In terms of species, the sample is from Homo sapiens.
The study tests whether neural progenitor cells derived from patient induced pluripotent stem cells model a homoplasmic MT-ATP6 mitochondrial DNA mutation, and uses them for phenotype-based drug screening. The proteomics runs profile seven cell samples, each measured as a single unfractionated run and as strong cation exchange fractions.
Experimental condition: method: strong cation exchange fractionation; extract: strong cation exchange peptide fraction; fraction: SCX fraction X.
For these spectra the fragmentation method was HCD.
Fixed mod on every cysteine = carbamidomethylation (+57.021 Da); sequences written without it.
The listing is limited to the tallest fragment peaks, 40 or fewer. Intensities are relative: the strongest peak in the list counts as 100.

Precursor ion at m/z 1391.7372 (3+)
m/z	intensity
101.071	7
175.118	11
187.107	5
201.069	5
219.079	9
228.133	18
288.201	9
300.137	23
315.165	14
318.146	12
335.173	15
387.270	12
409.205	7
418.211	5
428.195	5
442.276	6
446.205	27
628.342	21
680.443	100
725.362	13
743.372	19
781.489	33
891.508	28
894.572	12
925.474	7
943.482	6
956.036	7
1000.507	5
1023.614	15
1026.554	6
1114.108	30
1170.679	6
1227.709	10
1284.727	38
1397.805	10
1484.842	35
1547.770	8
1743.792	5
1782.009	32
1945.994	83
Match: EAMNYEGSPIKVTLATLKMSVQPTVSLGGFEITPPVVLR - 0.90
Elemental formula: C188H310N46O56S2 | Calculated monoisotopic mass: 4172.2265 Da | Precursor error: -8.8 ppm | Backbone bonds with an ion: 14 of 38 | Taxon: Homo sapiens
Marked peaks:
- imm Q, 101.07
- y1, 175.12
- internal SV, 187.11
- internal MS-H2O, 201.07
- internal MS, 219.08
- internal VQ, 228.13
- y2, 288.20
- internal MSV-H2O, 300.14
- internal SVQ, 315.17
- internal MSV, 318.15
- y3, 387.27
- internal MSVQ, 446.21
- y6, 680.44
- y7, 781.49
- y17++, 891.51
- y8, 894.57
- y9, 1023.61
- y21++, 1114.11
- y10, 1170.68
- y11, 1227.71
- y12, 1284.73
- y13, 1397.81
- y14, 1484.84
- y17, 1782.01